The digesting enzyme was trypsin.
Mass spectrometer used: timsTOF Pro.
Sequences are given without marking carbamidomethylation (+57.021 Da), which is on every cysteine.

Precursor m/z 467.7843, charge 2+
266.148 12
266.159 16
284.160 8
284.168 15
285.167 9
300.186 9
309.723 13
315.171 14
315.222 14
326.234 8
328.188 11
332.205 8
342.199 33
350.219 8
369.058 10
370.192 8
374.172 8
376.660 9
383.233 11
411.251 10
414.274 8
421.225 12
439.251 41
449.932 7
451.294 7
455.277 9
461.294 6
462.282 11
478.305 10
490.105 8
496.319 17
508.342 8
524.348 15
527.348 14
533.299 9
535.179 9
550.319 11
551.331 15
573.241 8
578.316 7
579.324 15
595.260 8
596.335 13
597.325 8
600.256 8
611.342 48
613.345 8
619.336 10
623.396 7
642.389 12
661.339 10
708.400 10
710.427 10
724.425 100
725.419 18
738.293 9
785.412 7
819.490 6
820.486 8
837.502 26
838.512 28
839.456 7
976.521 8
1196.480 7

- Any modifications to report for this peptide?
  No, none to report.

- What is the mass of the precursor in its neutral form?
  Result 933.554 Da; calc: (m/z − 1.00728) × 2.

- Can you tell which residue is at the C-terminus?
  Lysine, K.

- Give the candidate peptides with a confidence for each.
  PIIDLVHK
Est. probability: 0.99

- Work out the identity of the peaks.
  266.159: y2-18 | 284.168: y2 | 342.199: internal IID | 383.233: y3 | 439.251: b4 | 455.277: internal IIDL | 478.305: y4-18 | 496.319: y4 | 611.342: y5 | 724.425: y6 | 819.490: y7-18 | 820.486: y7-17 | 837.502: y7 | 838.512: y7 iso1

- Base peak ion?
  It is y6 at m/z 724.425: the last 6 residues (IDLVHK), charge 1+.

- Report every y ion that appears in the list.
  y2, y3, y4, y5, y6 and y7.

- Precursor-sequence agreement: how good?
  Computed m/z 467.7897, giving -11.4 ppm error.